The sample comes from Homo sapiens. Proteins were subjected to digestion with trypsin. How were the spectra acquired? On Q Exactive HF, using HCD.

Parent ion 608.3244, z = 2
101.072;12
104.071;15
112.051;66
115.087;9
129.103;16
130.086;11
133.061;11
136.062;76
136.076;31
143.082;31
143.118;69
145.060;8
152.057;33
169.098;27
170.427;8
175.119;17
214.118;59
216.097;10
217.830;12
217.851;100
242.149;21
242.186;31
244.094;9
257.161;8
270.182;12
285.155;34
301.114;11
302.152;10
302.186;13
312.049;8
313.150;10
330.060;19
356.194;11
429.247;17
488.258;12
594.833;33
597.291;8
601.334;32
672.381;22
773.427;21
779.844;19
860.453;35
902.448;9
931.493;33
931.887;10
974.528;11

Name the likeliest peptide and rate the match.
AAAAASTAINAQR, 0.99

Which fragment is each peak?
y1 +R at 175.12, y4 +NAQ at 488.26, y5 +I at 601.33, y6 +A at 672.38, y7 +T at 773.43, y8 +S at 860.45, y9 +A at 931.49, b2 +AA at 143.08, b3 +A at 214.12, b4 +A at 285.16, b5 +A at 356.19, b8-H2O at 597.29, a2 at 115.09, a4 at 257.16, immonium Q at 101.07

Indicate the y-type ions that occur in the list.
y1, y4, y5, y6, y7, y8 and y9.

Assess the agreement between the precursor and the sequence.
Theory gives m/z 608.3257; the error is then -2.1 ppm.

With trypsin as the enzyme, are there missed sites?
None.

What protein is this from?
Pseudouridylate synthase RPUSD4, mitochondrial (RPUSD4, Q96CM3), residues 33 to 45.